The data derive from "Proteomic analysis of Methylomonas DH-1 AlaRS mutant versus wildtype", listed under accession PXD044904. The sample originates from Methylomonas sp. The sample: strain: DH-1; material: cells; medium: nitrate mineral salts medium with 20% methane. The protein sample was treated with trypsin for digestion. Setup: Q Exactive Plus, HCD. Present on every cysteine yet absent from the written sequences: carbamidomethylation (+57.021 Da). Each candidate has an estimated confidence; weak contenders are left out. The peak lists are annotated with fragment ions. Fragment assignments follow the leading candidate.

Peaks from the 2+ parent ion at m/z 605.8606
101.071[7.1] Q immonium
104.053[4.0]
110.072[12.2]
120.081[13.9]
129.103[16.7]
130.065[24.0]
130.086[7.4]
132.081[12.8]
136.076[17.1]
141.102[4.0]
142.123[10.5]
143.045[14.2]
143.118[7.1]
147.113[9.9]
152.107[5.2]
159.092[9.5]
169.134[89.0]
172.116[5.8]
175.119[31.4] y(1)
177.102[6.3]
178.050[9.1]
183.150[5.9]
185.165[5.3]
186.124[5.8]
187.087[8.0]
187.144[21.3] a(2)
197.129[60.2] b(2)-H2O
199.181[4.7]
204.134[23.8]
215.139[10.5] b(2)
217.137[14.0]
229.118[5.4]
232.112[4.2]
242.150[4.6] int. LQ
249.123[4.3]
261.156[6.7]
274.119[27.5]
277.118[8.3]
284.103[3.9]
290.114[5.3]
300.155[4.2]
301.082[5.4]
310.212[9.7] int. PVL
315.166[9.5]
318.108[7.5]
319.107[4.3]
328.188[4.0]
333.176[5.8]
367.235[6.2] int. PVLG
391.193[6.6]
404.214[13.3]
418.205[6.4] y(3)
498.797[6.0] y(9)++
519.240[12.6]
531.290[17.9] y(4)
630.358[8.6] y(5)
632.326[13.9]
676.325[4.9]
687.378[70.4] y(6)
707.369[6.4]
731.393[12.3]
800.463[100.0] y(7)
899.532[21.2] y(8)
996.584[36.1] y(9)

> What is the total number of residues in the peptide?
It has 11 residues.

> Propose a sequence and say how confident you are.
LTPVLGVLQDR [confident]

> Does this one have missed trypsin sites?
Missed cleavages: none.